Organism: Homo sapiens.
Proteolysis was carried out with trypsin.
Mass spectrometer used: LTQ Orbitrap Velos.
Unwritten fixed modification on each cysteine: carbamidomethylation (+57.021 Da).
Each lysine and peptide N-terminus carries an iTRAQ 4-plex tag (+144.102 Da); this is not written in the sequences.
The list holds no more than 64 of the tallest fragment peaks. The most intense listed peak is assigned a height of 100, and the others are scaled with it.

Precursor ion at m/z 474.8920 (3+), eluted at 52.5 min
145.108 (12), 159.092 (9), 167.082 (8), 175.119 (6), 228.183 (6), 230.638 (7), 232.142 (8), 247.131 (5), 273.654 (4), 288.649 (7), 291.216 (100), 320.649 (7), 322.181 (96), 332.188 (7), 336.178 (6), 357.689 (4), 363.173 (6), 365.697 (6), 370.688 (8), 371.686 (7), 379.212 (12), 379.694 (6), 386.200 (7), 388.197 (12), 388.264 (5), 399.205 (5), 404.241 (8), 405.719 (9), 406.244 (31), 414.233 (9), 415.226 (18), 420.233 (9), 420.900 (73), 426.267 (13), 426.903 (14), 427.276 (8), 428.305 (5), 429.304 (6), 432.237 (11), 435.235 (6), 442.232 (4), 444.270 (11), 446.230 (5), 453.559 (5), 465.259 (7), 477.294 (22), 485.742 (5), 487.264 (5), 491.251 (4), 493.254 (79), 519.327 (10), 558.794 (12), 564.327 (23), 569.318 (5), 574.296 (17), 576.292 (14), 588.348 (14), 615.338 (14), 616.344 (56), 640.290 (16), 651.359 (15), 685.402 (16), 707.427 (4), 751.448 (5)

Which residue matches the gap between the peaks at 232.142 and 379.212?
That is a gap of 147.070, so it matches phenylalanine (F) (residue mass 147.068).

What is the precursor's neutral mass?
1421.654 Da, calculated as (m/z − 1.00728) × 3.

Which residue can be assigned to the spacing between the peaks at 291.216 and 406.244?
The gap is 115.028, which matches aspartate (D), residue mass 115.027.

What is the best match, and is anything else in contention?
#1 SFNM[Oxidation]PS[Phospho]LDK (prob. 0.99)

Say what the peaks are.
291.22 -> y1 | 493.25 -> b3 | 406.24 -> y2 | 640.29 -> b4 | 685.40 -> y5-H3PO4 | 576.29 -> b4-CH4SO | 588.35 -> y4-H3PO4 | 379.21 -> b2 | 519.33 -> y3 | 232.14 -> b1 | 465.26 -> a3 | 453.56 -> prec-CH4SO+++ | 442.23 -> prec-H3PO4+++

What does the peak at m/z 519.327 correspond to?
m/z 519.327: y3, the last 3 residues (LDK), charge 1+.

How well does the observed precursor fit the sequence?
The m/z should be 474.8908 in theory, so the error is +2.5 ppm.

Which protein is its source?
Melanoma inhibitory activity protein 2 (MIA2, Q96PC5), residues 1250 to 1258 (other genes whose proteins hold it: 1).

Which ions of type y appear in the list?
y1, y2 and y3.